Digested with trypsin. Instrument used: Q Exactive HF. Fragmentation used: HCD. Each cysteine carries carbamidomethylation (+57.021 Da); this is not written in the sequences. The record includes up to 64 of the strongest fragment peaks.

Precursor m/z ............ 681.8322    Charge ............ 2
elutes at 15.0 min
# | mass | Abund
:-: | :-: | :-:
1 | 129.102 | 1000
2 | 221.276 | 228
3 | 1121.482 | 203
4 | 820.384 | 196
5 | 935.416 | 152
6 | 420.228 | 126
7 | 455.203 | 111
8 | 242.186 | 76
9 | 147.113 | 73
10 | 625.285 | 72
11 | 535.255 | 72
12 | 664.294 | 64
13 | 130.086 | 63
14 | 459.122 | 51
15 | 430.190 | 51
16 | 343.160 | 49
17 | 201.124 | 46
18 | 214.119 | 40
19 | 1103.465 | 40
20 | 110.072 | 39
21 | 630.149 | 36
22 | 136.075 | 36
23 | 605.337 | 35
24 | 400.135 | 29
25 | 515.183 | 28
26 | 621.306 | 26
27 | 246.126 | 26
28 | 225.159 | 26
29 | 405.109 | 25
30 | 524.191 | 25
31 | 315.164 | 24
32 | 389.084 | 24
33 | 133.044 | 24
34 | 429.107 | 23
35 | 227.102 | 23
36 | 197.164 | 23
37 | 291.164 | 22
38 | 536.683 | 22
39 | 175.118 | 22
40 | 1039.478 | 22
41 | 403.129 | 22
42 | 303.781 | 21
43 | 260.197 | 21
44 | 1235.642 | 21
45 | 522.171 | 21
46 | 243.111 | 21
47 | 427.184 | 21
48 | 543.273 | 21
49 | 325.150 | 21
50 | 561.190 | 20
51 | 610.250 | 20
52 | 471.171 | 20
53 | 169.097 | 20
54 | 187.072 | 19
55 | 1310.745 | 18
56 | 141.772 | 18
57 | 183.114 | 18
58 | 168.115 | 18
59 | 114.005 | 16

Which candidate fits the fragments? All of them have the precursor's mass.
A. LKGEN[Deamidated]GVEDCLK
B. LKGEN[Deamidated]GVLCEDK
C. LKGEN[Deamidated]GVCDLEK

A (LKGEN[Deamidated]GVEDCLK). Per candidate, the matched b and y ions number 12 for A, 8 for B and 8 for C.

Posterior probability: 99%
Labelled peaks: 129.102: y1-H2O; 1121.482: y10; 820.384: y7; 935.416: y8; 420.228: y3; 242.186: b2; 147.113: y1; 625.285: y11^2; 535.255: y4; 664.294: y5; 130.086: y1-NH3; 430.190: internal KGEN[Deamidated]; 1103.465: b10; 225.159: b2-NH3; 405.109: internal EDC; 315.164: internal KGE; 133.044: immonium C(cam); 260.197: y2; 543.273: b5